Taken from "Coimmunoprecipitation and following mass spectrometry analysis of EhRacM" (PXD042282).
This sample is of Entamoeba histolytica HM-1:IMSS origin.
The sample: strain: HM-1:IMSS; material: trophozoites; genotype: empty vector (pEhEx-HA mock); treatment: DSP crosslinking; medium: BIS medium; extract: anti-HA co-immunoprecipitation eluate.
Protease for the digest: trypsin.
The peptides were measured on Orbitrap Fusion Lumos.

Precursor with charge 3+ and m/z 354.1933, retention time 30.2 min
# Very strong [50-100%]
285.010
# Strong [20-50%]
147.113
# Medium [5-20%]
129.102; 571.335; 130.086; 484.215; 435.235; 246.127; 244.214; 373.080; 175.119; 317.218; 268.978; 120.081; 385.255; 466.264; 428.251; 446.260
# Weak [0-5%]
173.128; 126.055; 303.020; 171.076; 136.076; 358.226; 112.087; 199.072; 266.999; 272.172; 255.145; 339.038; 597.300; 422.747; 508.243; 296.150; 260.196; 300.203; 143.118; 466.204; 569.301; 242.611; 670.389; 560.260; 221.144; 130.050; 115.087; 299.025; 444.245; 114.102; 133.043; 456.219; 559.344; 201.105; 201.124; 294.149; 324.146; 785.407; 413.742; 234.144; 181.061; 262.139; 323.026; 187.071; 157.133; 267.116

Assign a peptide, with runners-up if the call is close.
{"ESERIEGLK": "99%"}

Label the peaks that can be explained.
m/z 112.087: immonium R-NH3
m/z 129.102: y1-H2O
m/z 130.086: y1-NH3
m/z 147.113: y1
m/z 199.072: b2-H2O
m/z 242.611: b4-H2O++
m/z 260.196: y2
m/z 317.218: y3
m/z 358.226: y6++
m/z 413.742: y7-H2O++
m/z 422.747: y7++
m/z 428.251: y4-H2O
m/z 446.260: y4
m/z 466.264: y8++
m/z 484.215: b4-H2O
m/z 559.344: y5
m/z 597.300: b5-H2O